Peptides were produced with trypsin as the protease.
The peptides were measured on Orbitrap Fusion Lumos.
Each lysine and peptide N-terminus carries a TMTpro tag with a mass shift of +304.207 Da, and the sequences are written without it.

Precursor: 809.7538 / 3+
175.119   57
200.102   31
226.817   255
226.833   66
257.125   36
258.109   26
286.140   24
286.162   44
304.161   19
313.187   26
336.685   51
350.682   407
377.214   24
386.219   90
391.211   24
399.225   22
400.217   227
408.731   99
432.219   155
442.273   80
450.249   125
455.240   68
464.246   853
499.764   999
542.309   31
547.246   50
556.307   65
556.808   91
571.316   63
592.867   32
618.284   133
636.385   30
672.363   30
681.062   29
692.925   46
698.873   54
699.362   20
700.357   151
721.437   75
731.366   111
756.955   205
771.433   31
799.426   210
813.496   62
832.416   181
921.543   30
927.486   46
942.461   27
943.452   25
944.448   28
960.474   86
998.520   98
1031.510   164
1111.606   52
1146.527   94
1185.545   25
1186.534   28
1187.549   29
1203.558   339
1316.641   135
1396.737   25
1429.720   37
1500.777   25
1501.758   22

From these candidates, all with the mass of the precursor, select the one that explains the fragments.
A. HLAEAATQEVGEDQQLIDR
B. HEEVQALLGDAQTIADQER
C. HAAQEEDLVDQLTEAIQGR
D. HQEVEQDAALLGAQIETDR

B

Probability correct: 99%
Fragment ions:
y1 175.119
int QA 200.102
int QE 258.109
int LGD 286.140
b2²⁺ 286.162
y2 304.161
int QAL 313.187
b3²⁺ 350.682
b4-H2O²⁺ 391.211
int LLGD 399.225
b4²⁺ 400.217
y3 432.219
b1 442.273
b5-H2O²⁺ 455.240
b5²⁺ 464.246
b6²⁺ 499.764
y4 547.246
b7²⁺ 556.307
b2 571.316
y5 618.284
a3 672.363
b10²⁺ 698.873
b3 700.357
y6 731.366
a4 771.433
b4 799.426
y7 832.416
b5 927.486
y8-H2O 942.461
y8-NH3 943.452
y8-NH3+i 944.448
y8 960.474
b6 998.520
y9 1031.510
b7 1111.606
y10 1146.527
y11-H2O 1185.545
y11-NH3 1186.534
y11 1203.558
y12 1316.641
b10 1396.737
y13 1429.720